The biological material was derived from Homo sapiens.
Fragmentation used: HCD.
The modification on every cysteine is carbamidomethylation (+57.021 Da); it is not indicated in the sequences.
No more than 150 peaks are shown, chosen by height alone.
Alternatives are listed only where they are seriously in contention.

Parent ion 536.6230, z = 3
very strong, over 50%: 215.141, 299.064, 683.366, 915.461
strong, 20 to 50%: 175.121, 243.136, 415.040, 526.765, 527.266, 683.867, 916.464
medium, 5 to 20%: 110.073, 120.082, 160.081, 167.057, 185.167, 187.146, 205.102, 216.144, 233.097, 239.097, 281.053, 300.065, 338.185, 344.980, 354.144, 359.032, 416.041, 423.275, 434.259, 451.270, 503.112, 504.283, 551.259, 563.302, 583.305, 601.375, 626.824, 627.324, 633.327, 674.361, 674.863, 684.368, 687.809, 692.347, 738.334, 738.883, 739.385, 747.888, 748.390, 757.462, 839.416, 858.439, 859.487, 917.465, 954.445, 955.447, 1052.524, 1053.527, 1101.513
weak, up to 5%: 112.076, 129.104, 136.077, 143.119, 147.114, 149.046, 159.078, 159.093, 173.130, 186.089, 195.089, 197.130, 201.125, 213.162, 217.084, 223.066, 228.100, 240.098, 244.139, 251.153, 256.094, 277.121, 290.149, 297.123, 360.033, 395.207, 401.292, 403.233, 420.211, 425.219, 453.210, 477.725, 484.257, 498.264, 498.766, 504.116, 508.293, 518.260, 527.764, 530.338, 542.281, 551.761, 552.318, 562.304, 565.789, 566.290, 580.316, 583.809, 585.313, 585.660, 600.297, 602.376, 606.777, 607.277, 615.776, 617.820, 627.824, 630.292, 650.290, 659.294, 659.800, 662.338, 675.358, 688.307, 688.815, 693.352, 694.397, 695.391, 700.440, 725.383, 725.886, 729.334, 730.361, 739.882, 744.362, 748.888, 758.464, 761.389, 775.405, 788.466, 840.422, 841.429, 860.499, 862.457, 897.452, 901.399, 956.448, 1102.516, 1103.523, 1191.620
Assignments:
* 110.073 = immonium H
* 173.130 = LS-CO internal
* 175.121 = y1
* 195.089 = HG internal
* 201.125 = LS internal
* 215.141 = a2
* 216.144 = a2 isotope
* 243.136 = b2
* 244.139 = b2 isotope
* 251.153 = LH internal
* 290.149 = y2
* 338.185 = SLH internal
* 395.207 = SLHG internal
* 403.233 = y3
* 451.270 = LSLH internal
* 504.283 = y4
* 526.765 = y9++
* 527.266 = y9++ isotope
* 527.764 = y9++ 2nd isotope
* 583.305 = y10++
* 583.809 = y10++ isotope
* 617.820 = y11-H2O++
* 626.824 = y11++
* 627.324 = y11++ isotope
* 627.824 = y11++ 2nd isotope
* 633.327 = y5
* 674.361 = y12-H2O++
* 674.863 = y12-H2O++ isotope
* 675.358 = y12-H2O++ 2nd isotope
* 683.366 = y12++
* 683.867 = y12++ isotope
* 684.368 = y12++ 2nd isotope
* 738.883 = y13-H2O++
* 739.385 = y13-H2O++ isotope
* 739.882 = y13-H2O++ 2nd isotope
* 744.362 = y6-NH3
* 747.888 = y13++
* 748.390 = y13++ isotope
* 748.888 = y13++ 2nd isotope
* 761.389 = y6
* 858.439 = y7
* 897.452 = y8-H2O
* 915.461 = y8
* 916.464 = y8 isotope
* 917.465 = y8 2nd isotope
* 1052.524 = y9
* 1053.527 = y9 isotope
Possible sequences: {"LELSLHGPQETLDR": "99%"}
Modified residues: none | Precursor error: +9.7 ppm | Cleavages seen: 13 of 13 | Species: Homo sapiens | Stretches of unproven order: none